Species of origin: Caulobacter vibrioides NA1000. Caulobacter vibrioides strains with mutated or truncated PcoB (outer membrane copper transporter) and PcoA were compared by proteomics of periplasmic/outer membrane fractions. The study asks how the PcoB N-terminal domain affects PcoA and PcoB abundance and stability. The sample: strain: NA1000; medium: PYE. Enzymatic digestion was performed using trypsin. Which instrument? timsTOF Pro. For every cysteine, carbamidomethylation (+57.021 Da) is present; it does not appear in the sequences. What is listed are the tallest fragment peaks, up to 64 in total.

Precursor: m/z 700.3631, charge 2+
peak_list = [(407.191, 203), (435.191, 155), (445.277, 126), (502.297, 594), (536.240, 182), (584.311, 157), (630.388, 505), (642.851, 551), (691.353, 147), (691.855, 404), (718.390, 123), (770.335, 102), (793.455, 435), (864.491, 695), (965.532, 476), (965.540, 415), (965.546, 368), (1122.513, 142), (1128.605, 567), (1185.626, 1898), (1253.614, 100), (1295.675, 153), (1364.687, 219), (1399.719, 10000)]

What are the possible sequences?
DVGYTAYKGGQIK (prob. 99%)

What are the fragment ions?
y4 (445.277) | y5 (502.297) | y6 (630.388) | y7 (793.455) | y8 (864.491) | y9 (965.540) | y10 (1128.605) | y11 (1185.626) | y12 2+ (642.851) | b4 (435.191) | b5 (536.240) | b7 (770.335) | b12 (1253.614) | y11-H2O 2+ (584.311) | b11-H2O (1122.513) | a4 (407.191) | precursor-H2O 2+ (691.353) | precursor-NH3 2+ (691.855) | precursor (1399.719)

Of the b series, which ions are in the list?
b4, b5, b7 and b12.

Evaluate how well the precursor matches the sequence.
theoretical_mz=700.3644; error=-1.9 ppm.